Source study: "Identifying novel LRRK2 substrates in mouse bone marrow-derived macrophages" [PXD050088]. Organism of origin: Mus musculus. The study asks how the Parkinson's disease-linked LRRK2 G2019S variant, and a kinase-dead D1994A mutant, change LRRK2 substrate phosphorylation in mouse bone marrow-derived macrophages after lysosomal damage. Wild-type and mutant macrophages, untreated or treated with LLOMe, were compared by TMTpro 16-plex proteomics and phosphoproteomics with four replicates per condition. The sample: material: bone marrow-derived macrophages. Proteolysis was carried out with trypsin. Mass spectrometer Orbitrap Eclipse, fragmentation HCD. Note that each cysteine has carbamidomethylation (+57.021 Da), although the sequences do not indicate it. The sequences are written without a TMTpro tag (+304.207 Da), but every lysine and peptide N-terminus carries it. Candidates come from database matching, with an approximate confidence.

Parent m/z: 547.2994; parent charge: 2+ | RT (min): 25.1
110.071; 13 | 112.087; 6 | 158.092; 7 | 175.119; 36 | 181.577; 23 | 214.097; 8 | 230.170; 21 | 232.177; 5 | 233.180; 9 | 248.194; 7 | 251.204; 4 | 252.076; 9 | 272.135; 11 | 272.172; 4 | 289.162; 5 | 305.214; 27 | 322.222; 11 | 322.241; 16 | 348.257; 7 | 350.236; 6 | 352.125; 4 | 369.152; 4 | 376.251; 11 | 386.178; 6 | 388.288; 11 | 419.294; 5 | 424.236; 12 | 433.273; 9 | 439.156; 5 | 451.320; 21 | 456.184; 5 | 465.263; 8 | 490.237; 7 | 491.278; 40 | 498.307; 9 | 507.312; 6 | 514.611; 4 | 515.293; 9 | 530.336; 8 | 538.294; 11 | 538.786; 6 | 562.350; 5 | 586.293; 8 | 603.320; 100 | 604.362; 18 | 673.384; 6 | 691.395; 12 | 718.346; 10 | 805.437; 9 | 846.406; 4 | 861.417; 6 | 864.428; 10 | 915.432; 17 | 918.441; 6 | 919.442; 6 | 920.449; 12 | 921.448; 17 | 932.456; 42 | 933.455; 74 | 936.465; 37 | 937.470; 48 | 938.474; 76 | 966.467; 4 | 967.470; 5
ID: ADLSNNR - 0.99
Elemental formula: C38[13C]7H77N13[15N]2O16
Theoretical neutral mass: 1092.5848 Da
Error: -0.5 ppm
Bonds covered: 6 of 6
Protein: Beta-glucuronidase (Gusb, P12265)
Protein's organism: Mus musculus
Neutral mass: 1092.584 Da
Order taken from the database: none
Identified fragments: [(175.119, "y1"), (289.162, "y2"), (490.237, "y4"), (603.320, "y5"), (718.346, "y6"), (376.251, "b1"), (491.278, "b2"), (604.362, "b3"), (691.395, "b4"), (805.437, "b5"), (158.092, "y1-NH3"), (272.135, "y2-NH3"), (386.178, "y3-NH3"), (586.293, "y5-NH3"), (673.384, "b4-H2O"), (348.257, "a1"), (538.294, "prec-H2O²⁺"), (538.786, "prec-NH3²⁺"), (112.087, "immonium R-NH3"), (305.214, "cleaved tag")]